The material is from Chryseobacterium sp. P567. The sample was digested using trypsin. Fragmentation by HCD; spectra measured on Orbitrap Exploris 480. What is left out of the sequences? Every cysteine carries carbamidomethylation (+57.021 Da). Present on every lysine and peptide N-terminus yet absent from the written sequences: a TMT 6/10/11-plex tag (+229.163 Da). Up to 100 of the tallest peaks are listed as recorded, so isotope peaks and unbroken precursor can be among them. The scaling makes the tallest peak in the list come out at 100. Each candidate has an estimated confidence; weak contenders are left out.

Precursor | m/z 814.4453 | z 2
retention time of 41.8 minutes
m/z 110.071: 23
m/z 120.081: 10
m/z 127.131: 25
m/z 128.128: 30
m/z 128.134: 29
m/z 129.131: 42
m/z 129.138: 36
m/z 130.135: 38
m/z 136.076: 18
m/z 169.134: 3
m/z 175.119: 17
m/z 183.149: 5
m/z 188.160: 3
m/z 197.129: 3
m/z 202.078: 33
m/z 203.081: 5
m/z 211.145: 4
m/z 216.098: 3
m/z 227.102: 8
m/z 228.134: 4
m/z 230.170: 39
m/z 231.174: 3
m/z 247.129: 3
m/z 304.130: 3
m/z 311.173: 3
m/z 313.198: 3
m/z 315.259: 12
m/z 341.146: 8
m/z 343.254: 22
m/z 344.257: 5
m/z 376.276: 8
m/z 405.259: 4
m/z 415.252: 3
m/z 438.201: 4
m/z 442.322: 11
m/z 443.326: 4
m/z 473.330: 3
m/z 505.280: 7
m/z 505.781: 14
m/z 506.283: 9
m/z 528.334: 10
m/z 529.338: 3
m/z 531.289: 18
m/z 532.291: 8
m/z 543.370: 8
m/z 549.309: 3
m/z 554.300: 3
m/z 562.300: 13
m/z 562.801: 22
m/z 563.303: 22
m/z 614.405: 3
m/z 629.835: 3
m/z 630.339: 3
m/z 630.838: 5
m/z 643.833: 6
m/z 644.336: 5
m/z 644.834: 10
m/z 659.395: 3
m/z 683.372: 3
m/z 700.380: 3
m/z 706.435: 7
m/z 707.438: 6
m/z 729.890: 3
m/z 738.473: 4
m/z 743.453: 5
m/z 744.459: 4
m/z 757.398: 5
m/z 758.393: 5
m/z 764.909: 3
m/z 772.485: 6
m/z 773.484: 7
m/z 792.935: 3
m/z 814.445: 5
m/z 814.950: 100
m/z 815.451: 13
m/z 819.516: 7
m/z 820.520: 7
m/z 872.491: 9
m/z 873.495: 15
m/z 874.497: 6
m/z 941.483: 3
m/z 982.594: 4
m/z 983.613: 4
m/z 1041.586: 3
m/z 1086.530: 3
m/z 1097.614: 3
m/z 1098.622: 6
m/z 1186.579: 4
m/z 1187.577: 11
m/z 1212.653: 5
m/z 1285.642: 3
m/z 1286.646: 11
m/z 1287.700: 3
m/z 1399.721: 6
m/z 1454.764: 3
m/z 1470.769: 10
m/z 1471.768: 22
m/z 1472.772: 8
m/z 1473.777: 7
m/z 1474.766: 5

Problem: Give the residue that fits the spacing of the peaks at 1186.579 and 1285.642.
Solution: Difference 99.063, in line with valine (V) (residue mass 99.068).

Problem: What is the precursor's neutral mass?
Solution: 1626.876 Da, calculated as (m/z − 1.00728) × 2.

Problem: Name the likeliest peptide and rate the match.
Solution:
  LVTYLYDNLER 0.99

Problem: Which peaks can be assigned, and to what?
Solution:
m/z 127.131: reporter ion
m/z 128.128: reporter ion
m/z 128.134: reporter ion
m/z 129.131: reporter ion
m/z 129.138: reporter ion
m/z 130.135: reporter ion
m/z 136.076: imm(Y)
m/z 175.119: y1
m/z 230.170: tag ion
m/z 231.174: tag ion+i
m/z 315.259: a1
m/z 343.254: b1
m/z 344.257: b1+i
m/z 442.322: b2
m/z 443.326: b2+i
m/z 531.289: y4
m/z 532.291: y4+i
m/z 543.370: b3
m/z 706.435: b4
m/z 707.438: b4+i
m/z 814.445: parent^2
m/z 819.516: b5
m/z 820.520: b5+i
m/z 1097.614: b7
m/z 1186.579: y9
m/z 1285.642: y10

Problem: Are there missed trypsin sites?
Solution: Zero missed sites.

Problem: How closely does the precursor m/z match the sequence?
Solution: Against the calculated m/z of 814.4483, the error is -3.7 ppm.

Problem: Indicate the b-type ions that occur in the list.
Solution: b1, b2, b3, b4, b5 and b7.